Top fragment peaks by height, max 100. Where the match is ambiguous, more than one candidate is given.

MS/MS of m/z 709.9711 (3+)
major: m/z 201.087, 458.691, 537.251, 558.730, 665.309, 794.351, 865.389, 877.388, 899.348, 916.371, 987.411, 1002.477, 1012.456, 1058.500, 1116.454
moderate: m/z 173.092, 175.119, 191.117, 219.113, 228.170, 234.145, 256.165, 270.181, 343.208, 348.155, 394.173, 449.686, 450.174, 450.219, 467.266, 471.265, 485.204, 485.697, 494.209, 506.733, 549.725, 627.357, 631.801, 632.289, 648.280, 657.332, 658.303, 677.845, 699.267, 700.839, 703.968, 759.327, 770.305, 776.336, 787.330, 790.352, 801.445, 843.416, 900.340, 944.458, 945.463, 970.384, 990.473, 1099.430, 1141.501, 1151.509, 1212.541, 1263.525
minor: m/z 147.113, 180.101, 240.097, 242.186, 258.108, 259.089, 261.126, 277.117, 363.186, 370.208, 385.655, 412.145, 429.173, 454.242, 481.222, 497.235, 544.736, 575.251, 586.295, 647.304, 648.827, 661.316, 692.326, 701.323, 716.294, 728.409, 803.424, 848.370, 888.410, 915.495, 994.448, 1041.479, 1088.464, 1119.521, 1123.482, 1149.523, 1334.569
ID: QDRD[Carbamidomethyl]SGAEAEFAEQSSESK, 25%; else QD[Carbamidomethyl]RDSGAEAEFAEQSSESK, 20%; else something else, 55%
The site of the modification is ambiguous.
Identified fragments (first sequence): 147.113 y1, 234.145 y2, 363.186 y3, 450.219 y4, 537.251 y5, 665.309 y6, 794.351 y7, 865.389 y8, 1012.456 y9, 506.733 y9^2, 1141.501 y10, 1212.541 y11, 716.294 b6, 787.330 b7, 394.173 b7^2, 916.371 b8, 458.691 b8^2, 987.411 b9, 494.209 b9^2, 1116.454 b10, 558.730 b10^2, 1263.525 b11, 1334.569 b12, 173.092 y3-H2O^2, 647.304 y6-H2O, 648.280 y6-NH3, 776.336 y7-H2O, 848.370 y8-NH3, 994.448 y9-H2O, 1123.482 y10-H2O, 699.267 b6-NH3, 770.305 b7-NH3, 385.655 b7-NH3^2, 899.348 b8-NH3, 449.686 b8-H2O^2, 450.174 b8-NH3^2, 970.384 b9-NH3, 485.204 b9-H2O^2, 485.697 b9-NH3^2, 1099.430 b10-NH3, 549.725 b10-H2O^2, 1088.464 a10, 703.968 precursor-H2O^3, 191.117 int(FA-CO), 201.087 int(AE), 219.113 int(FA), 240.097 int(EQ-H2O), 258.108 int(EQ), 277.117 int(EF), 348.155 int(AEF)

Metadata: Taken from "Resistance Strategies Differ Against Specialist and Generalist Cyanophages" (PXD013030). Experimental condition: organism: Synechococcus; treatment: cyanophage infection. Proteolytic enzyme: trypsin. Acquisition details: instrument Q Exactive, fragmentation HCD.